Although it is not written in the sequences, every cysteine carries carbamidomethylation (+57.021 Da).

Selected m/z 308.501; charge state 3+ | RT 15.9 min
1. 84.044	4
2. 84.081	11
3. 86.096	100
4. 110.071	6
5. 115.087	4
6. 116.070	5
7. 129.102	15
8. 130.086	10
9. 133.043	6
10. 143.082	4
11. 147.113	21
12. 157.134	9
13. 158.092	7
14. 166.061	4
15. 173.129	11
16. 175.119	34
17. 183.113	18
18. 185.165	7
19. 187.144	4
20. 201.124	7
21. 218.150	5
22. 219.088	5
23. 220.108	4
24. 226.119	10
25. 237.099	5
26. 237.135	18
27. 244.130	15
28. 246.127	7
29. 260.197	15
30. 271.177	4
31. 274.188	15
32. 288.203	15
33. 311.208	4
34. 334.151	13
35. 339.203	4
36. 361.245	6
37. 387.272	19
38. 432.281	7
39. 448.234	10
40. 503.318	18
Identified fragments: 175.119 y1 +R, 288.203 y2 +L, 448.234 y3 +C, 237.135 b2 +VH, 158.092 y1-NH3, 271.177 y2-NH3, 86.096 immonium L/I, 110.071 immonium H, 133.043 immonium C(cam)
Call: VHAPACLR - 99%
PTMs: only the fixed ones | Elemental formula: C39H66N14O10S | Backbone bonds with an ion: 4 of 7 | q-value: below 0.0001 | Taxon: Toxoplasma gondii | Residues the ladder does not order: V1-H2, A3-A5

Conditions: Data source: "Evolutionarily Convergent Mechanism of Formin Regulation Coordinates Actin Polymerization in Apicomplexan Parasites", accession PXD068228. This one is from Toxoplasma gondii ME49. Sample details: strain: ME49; extract: in-gel tryptic digest. The digest was prepared with trypsin. These spectra were measured on Orbitrap Eclipse.